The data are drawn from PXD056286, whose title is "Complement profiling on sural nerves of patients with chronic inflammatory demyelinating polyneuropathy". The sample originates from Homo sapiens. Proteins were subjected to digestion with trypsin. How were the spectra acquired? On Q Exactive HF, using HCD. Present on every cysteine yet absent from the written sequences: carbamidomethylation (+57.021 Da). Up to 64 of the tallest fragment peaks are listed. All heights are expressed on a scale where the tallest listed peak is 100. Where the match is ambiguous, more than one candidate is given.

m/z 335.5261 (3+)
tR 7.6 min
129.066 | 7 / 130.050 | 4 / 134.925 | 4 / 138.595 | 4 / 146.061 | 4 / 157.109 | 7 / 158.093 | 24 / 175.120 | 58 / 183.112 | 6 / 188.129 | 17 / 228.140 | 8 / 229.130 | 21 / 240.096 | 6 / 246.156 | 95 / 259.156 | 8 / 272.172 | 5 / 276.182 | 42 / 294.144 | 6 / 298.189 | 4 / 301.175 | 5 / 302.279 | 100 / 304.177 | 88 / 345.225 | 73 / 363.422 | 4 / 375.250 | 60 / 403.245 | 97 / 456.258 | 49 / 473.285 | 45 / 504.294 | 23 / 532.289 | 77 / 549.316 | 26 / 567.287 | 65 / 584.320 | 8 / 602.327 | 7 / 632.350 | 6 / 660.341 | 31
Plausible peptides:
* RFVEQVAR 99%
Precursor error: +0.2 ppm | Intensity explained: 74% | Backbone bonds with an ion: 6 of 7 | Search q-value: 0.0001 | Source protein: Collagen alpha-2(VI) chain (COL6A2, P12110) | Protein positions: 854-861 | Residues whose order the peaks leave open: R1-F2
Ions assigned: y1 at 175.120 | y2 at 246.156 | y3 at 345.225 | y4 at 473.285 | y5 at 602.327 | b2 at 304.177 | b3 at 403.245 | b4 at 532.289 | b5 at 660.341 | y1-H2O at 157.109 | y1-NH3 at 158.093 | y2-NH3 at 229.130 | y4-NH3 at 456.258 | y5-H2O at 584.320 | a2 at 276.182 | a3 at 375.250 | a4 at 504.294 | a5 at 632.350